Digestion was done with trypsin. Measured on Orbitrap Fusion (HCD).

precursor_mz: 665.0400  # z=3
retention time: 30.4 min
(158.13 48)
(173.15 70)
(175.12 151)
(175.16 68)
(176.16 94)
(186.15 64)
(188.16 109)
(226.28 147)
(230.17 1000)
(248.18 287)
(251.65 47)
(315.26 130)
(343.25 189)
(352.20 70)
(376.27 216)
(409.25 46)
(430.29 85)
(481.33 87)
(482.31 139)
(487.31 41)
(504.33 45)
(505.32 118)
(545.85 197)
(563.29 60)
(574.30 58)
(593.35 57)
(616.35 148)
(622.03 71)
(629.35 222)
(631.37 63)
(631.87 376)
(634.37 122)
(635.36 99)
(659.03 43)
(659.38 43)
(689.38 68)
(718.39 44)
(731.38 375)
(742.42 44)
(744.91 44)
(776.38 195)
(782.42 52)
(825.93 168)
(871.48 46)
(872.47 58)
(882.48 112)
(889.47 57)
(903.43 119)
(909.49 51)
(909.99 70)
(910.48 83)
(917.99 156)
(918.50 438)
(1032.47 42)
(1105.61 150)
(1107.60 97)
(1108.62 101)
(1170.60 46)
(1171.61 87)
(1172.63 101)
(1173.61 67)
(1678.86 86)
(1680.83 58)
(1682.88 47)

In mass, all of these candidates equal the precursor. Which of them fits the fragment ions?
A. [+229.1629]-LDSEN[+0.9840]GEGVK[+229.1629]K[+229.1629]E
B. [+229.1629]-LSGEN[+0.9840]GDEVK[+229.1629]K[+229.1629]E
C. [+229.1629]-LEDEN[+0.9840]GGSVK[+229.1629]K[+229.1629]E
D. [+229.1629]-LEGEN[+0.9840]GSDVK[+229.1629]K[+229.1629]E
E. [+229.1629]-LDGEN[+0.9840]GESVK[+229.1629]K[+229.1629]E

(B)
Tally of matched b and y ions: 6 for A, 15 for B, 6 for C, 6 for D and 6 for E.

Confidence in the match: confident
Peak assignments: 230.17: whole tag, 315.26: a1, 343.25: b1, 430.29: b2, 481.33: y4 2+, 487.31: b3, 505.32: y2, 545.85: y5 2+, 616.35: b4, 631.87: y7 2+, 659.03: parent-H2O 3+, 689.38: y8 2+, 731.38: b5, 744.91: b10 2+, 782.42: y10 2+, 825.93: y11 2+, 903.43: b7, 1032.47: b8